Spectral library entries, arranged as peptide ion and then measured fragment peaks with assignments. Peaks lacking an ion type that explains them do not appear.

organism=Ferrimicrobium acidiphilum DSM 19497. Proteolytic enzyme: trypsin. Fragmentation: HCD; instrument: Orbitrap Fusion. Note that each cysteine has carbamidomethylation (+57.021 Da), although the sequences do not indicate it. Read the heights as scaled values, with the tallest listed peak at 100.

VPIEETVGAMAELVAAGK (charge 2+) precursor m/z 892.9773
	169.134|5 [a(2)]
	183.149|4 [internal-PI-CO]
	197.128|14 [b(2)]
	204.134|10 [y(2)]
	211.144|3 [internal-PI]
	275.172|10 [y(3)]
	310.214|6 [b(3)]
	340.187|8 [internal-PIE]
	346.209|19 [y(4)]
	411.263|2 [a(4)]
	439.256|11 [b(4)]
	445.277|7 [y(5)]
	469.230|13 [internal-PIEE]
	558.363|5 [y(6)]
	568.298|17 [b(5)]
	570.278|6 [internal-PIEET]
	641.354|3 [a(6)]
	651.336|19 [b(6)-H2O]
	669.347|20 [b(6)]
	687.406|6 [y(7)]
	740.427|4 [y(8)-H2O]
	750.403|18 [b(7)-H2O]
	758.441|14 [y(8)]
	768.416|16 [b(7)]
	825.436|5 [b(8)]
	834.441|6 [y(17)-H2O^2+]
	843.445|41 [y(17)^2+]
	883.974|15 [precursor-H2O^2+]
	889.482|21 [y(9)]
	896.472|9 [b(9)]
	960.519|17 [y(10)]
	1017.541|100 [y(11)]
	1027.507|5 [b(10)]
	1116.609|30 [y(12)]
	1217.657|36 [y(13)]
	1227.593|8 [b(12)]
	1340.672|10 [b(13)]
	1346.696|25 [y(14)]
	1457.722|3 [y(15)-H2O]
	1475.741|33 [y(15)]
	1510.781|3 [b(15)]
	1588.820|18 [y(16)]
How sure: 0.99